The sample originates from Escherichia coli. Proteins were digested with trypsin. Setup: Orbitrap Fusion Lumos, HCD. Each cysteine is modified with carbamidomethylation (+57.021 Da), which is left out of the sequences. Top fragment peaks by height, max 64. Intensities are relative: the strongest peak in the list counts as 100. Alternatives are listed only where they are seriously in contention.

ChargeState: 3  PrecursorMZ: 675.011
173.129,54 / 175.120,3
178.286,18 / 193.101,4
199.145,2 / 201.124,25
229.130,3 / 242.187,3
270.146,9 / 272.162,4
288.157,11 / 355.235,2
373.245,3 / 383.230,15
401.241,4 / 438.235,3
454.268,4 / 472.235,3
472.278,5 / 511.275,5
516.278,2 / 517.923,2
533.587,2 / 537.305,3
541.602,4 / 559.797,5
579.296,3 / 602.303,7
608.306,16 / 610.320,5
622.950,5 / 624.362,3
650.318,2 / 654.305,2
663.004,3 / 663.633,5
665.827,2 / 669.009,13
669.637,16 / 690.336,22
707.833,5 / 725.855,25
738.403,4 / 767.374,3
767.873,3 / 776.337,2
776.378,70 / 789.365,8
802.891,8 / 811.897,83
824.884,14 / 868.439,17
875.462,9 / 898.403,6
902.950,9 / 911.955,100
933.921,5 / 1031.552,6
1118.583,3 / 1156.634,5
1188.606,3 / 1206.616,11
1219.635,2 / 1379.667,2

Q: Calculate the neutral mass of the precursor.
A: From (m/z − 1.00728) × 3 we get 2022.011 Da.

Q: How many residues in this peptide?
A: Length: 20 residues.

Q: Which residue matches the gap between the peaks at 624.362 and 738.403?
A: The gap comes to 114.041. The residue that fits is asparagine (N), residue mass 114.043.

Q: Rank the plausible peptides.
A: SISIATACTSGVHNIGHAAR (secure, 99%)

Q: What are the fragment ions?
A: 173.129 a2, 175.120 y1, 201.124 b2, 229.130 y2-NH3, 270.146 b3-H2O, 272.162 int. SIA, 288.157 b3, 373.245 a4, 383.230 b4-H2O, 401.241 b4, 438.235 y8(2+), 454.268 b5-H2O, 472.278 b5, 511.275 y5, 516.278 y10(2+), 559.797 y11(2+), 579.296 y17(3+), 608.306 y18(3+), 610.320 y12(2+), 624.362 y6, 669.009 p-H2O(3+), 690.336 y13(2+), 725.855 y14(2+), 738.403 y7, 767.374 y15-H2O(2+), 767.873 y15-H2O(2+) 13C, 776.378 y15(2+), 802.891 y16-H2O(2+), 811.897 y16(2+), 868.439 y17(2+), 875.462 y8, 902.950 y18-H2O(2+), 911.955 y18(2+), 1031.552 y10, 1118.583 y11, 1219.635 y12, 1379.667 y13